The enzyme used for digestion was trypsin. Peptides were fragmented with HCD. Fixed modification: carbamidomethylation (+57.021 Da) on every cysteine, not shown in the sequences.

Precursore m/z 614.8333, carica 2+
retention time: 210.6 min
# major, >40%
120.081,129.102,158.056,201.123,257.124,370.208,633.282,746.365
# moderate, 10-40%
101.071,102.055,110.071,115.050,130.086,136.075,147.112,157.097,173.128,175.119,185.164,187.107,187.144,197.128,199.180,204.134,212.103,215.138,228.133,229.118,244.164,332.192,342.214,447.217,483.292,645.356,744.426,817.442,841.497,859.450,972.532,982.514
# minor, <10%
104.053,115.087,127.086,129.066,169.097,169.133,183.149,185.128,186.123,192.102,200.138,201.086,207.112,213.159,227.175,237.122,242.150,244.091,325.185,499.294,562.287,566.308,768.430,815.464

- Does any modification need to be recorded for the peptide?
  Yes, report carbamylation on the N-terminus.

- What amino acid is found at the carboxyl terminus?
  Lysine, symbol K.

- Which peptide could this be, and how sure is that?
  (+43.01)-NVLLLGEDGAGK
Probability correct: 0.99
Runners-up: n/a

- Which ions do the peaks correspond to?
  147.112 -> y1 | 204.134 -> y2 | 332.192 -> y4 | 447.217 -> y5 | 633.282 -> y7 | 746.365 -> y8 | 859.450 -> y9 | 972.532 -> y10 | 158.056 -> b1 | 257.124 -> b2 | 370.208 -> b3 | 483.292 -> b4 | 129.102 -> y1-H2O | 130.086 -> y1-NH3 | 186.123 -> y2-H2O | 187.107 -> y2-NH3 | 342.214 -> a3 | 101.071 -> internal-GA-CO | 129.066 -> internal-GA | 185.164 -> internal-VL-CO | 199.180 -> internal-LL-CO | 213.159 -> internal-VL | 227.175 -> internal-LL | 244.091 -> internal-DGA | 102.055 -> Imm-E

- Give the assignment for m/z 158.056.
  For m/z 158.056, the assignment is b1: the first residue (N), charge 1+.

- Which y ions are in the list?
  y1, y2, y4, y5, y7, y8, y9 and y10.

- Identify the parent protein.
  Cytoplasmic dynein 1 light intermediate chain 1 (DYNC1LI1, Q9Y6G9), residues 69 to 80.

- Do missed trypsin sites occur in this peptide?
  No site was missed.